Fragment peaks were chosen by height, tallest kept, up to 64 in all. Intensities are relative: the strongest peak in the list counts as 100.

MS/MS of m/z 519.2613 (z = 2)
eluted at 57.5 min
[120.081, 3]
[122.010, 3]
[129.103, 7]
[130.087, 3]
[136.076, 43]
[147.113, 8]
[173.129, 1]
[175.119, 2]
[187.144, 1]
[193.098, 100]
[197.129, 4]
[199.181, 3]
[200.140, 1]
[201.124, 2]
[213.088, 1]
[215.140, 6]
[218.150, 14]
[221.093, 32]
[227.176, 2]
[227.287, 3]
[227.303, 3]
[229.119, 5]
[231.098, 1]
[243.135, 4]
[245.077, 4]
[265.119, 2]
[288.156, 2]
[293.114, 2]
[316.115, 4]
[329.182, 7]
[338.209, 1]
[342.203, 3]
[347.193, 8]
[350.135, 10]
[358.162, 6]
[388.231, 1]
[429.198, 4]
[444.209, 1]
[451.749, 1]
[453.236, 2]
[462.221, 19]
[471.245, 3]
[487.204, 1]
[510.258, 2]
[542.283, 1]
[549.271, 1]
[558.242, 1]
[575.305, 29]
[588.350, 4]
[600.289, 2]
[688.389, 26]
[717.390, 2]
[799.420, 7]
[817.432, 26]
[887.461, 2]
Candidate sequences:
1. GYEIIDEAK: 99%
Calculated monoisotopic mass: 1036.5077 Da
Precursor error: +0.3 ppm
Share of listed intensity explained: 90%
Neutral mass: 1036.508 Da
Order not shown by the fragments: G1-Y2
Matched peaks: 129.103 [y1-H2O], 130.087 [y1-NH3], 136.076 [imm. Y], 147.113 [y1], 193.098 [a2], 199.181 [int(II-CO)], 200.140 [y2-H2O], 201.124 [y2-NH3], 215.140 [int(EI-CO)], 218.150 [y2], 221.093 [b2], 227.176 [int(II)], 229.119 [int(ID)], 243.135 [int(EI)], 245.077 [int(DE)], 265.119 [int(YE-CO)], 288.156 [y5^2+], 293.114 [int(YE)], 316.115 [int(DEA)], 329.182 [y3-H2O], 342.203 [int(IID)], 347.193 [y3], 350.135 [b3], 358.162 [int(IDE)], 429.198 [int(IDEA)], 444.209 [y4-H2O], 462.221 [y4], 471.245 [int(EIID)], 510.258 [precursor-H2O^2+], 575.305 [y5], 688.389 [y6], 799.420 [y7-H2O], 817.432 [y7]

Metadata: The specimen is from Arabidopsis thaliana. Sample conditions: strain: Col-0; material: seedlings, 7-day-old; extract: streptavidin pull-down of biotinylated proteins, on-bead trypsin digest. Protease: trypsin. Spectra were recorded on Orbitrap Exploris 480 using HCD fragmentation.